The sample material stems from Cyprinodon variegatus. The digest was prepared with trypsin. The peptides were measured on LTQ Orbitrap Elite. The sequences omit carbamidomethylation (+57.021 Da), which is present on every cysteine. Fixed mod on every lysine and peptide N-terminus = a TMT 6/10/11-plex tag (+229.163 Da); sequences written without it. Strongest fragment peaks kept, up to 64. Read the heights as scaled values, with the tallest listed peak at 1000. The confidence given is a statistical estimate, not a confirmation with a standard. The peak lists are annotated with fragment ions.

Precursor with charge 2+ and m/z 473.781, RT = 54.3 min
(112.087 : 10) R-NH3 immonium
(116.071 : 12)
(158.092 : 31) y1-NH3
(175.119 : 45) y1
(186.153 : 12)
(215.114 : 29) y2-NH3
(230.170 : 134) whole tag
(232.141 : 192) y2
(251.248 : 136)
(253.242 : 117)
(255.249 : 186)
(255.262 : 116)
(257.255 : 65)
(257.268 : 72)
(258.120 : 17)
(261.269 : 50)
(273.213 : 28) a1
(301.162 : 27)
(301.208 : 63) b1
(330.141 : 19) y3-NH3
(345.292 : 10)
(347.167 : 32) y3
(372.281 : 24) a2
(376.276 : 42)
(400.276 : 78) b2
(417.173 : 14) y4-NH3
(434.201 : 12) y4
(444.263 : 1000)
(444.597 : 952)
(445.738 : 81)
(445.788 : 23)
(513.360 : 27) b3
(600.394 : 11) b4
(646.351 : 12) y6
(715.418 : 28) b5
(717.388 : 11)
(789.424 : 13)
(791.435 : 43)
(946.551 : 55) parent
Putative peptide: AVISN[Deamidated]GR
Reliability: secure
Chemical formula: C37[13C]4H72N11[15N]O13
Explained intensity: 22%
Precursor neutral mass: 945.547 Da
Order not fixed by the main ion series: none